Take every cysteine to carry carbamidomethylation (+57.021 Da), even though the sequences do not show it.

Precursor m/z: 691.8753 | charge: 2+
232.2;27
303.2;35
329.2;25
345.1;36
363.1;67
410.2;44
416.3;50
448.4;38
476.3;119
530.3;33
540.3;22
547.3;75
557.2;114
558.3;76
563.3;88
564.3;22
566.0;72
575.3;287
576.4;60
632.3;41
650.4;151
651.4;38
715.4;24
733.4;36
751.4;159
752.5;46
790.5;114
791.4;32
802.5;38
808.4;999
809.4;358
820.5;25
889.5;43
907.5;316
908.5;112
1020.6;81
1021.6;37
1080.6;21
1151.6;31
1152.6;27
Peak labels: 232.2 [y2]; 303.2 [y3]; 345.1 [b3-H2O]; 363.1 [b3]; 416.3 [y4]; 448.4 [a4]; 476.3 [b4]; 547.3 [a5]; 557.2 [b5-H2O]; 563.3 [y5]; 564.3 [y5 iso1]; 575.3 [b5]; 576.4 [b5 iso1]; 650.4 [y6]; 651.4 [y6 iso1]; 715.4 [b7-H2O]; 751.4 [y7]; 752.5 [y7 iso1]; 790.5 [y8-H2O]; 802.5 [b8-H2O]; 808.4 [y8]; 809.4 [y8 iso1]; 820.5 [b8]; 889.5 [y9-H2O]; 907.5 [y9]; 908.5 [y9 iso1]; 1020.6 [y10]; 1021.6 [y10 iso1]; 1080.6 [b10]; 1151.6 [b11]; 1152.6 [b11 iso1]
Proposed peptide: FSQLVGTSFLAGR - high
PTMs: none | Formula: C63H99N17O18 | Theoretical neutral mass: 1381.7354 Da | Mass error: +0.5 ppm | Share of listed intensity explained: 91% | Bond coverage: 9 of 12 | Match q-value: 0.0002

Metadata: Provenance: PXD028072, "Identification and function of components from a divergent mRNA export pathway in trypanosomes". The sample derives from Trypanosoma cruzi Dm28c. Proteolytic enzyme: trypsin. Data acquired on LTQ Orbitrap XL ETD. Fragment masses are of low resolution, good to about 0.5 m/z.